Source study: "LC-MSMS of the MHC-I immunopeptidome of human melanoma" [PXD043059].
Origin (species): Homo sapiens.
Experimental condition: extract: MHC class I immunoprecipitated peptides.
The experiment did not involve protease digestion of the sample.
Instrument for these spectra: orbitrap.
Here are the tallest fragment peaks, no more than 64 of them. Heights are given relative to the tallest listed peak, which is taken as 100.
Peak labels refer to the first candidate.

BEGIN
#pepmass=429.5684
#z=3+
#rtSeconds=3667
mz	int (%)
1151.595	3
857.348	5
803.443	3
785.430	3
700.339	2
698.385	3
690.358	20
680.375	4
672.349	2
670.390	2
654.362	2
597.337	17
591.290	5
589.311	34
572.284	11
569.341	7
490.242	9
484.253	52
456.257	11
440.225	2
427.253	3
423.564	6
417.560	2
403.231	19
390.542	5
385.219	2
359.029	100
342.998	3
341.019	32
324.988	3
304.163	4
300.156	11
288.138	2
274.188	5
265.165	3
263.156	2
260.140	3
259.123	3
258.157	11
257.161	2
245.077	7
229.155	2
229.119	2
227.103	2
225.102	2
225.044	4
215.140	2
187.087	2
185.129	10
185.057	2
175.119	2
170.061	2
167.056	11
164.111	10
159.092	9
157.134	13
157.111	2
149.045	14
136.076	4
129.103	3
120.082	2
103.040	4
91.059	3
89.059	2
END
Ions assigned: y2 +RV = 274.188, y3 +E = 403.231, y4 +W = 589.311, y5 +T = 690.358, y6 +L = 803.443, b2 +RT = 258.157, b4 +PE = 484.253, b5 +L = 597.337, b6 +T = 698.385, y2-NH3 = 257.161, y3-H2O = 385.219, y4-NH3 = 572.284, y5-H2O = 672.349, y6-H2O = 785.430, b6-H2O = 680.375, b9-H2O = 1151.595, a4 = 456.257, a5 = 569.341, a6 = 670.390, p-H2O+++ = 423.564, imm. W = 159.092
Ranking:
  RTPELTWERV | 0.99
Mods: none
Elemental formula: C57H91N17O17
Share of listed intensity explained: 43%
Cleavages seen: 6 of 9
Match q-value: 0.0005
Order taken from the database: R1-T2, P3-E4, R9-V10